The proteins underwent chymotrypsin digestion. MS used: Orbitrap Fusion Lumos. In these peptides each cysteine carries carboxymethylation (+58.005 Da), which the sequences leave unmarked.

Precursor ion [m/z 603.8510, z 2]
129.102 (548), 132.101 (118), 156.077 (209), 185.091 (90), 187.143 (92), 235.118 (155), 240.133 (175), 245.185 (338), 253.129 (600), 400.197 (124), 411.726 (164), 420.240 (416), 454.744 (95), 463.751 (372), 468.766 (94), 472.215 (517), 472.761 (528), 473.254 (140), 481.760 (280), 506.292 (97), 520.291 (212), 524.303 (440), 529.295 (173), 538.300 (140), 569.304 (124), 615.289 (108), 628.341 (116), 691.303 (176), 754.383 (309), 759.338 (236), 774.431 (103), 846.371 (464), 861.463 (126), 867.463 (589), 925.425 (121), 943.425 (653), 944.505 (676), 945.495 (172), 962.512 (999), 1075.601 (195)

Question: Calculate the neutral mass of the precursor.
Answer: 1205.687 Da, calculated as (m/z − 1.00728) × 2.

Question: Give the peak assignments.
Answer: y1 = 132.101, y2 = 245.185, b9²⁺ = 481.760, y5 = 520.291, b10-H2O²⁺ = 529.295, b10²⁺ = 538.300, b7 = 774.431, b8 = 861.463, b9-H2O = 944.505, b9 = 962.512, b10 = 1075.601

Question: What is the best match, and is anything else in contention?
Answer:
#1 KLKTSESSTIL (prob. 0.99)

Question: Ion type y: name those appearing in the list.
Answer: y1, y2 and y5.

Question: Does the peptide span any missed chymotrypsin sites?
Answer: Yes, 1: after L2.